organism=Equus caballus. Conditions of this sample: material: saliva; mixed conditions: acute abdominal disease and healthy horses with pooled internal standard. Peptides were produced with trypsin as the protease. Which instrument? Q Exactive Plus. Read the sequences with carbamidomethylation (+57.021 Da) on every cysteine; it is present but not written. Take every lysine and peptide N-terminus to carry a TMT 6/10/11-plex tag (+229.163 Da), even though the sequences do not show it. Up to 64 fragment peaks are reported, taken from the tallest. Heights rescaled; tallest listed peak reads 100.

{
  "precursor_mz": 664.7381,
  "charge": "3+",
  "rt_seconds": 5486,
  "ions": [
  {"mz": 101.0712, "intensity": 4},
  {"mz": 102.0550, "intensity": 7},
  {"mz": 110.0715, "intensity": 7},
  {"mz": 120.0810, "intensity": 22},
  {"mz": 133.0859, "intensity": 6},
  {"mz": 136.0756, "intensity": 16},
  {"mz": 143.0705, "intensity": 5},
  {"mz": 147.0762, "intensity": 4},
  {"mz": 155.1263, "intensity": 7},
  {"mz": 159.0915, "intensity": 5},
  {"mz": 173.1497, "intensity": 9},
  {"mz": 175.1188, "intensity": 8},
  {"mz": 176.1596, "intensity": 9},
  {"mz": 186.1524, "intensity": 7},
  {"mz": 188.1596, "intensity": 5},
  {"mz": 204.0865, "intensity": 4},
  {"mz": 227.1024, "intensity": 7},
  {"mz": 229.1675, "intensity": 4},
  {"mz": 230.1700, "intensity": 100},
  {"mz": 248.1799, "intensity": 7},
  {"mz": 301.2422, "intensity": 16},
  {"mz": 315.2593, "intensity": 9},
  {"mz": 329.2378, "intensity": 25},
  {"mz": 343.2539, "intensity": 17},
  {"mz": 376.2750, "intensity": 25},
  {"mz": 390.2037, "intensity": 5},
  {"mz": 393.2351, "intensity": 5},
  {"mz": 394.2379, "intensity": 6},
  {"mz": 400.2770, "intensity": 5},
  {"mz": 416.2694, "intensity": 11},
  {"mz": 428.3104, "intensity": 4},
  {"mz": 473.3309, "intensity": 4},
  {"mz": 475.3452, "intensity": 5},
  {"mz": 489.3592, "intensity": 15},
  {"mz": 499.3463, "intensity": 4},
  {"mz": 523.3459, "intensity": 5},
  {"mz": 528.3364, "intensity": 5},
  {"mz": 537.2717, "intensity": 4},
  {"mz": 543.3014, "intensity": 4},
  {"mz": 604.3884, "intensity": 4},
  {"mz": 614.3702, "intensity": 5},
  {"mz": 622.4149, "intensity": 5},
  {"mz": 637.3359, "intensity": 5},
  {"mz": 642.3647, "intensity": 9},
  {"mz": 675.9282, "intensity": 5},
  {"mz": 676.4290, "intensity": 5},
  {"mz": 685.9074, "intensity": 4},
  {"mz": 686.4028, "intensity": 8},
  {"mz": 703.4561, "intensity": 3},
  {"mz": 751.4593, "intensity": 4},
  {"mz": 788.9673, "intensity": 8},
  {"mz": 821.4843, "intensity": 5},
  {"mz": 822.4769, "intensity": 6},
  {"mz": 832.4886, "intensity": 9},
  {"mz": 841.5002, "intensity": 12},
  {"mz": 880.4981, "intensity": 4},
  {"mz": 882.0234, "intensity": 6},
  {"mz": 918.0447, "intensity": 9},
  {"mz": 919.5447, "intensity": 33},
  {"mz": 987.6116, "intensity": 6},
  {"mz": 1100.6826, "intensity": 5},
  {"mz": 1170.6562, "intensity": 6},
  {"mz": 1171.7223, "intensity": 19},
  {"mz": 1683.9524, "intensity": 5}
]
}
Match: VSPEIKEEFVK
Probability correct: 0.50
Alternatives: VSPELKEEFVK 0.50
Measured neutral mass: 1991.192 Da
Fragment ions for the first candidate:
230.1700  cleaved tag
329.2378  b1
376.2750  y1
120.0810  imm F
301.2422  a1
416.2694  b2
642.3647  b4
832.4886  y10^2+
788.9673  y9^2+
102.0550  imm E
475.3452  y2
676.4290  y7^2+ isotope
675.9282  y7^2+
622.4149  y3
614.3702  a4
880.4981  y5
685.9074  b8^2+
751.4593  y4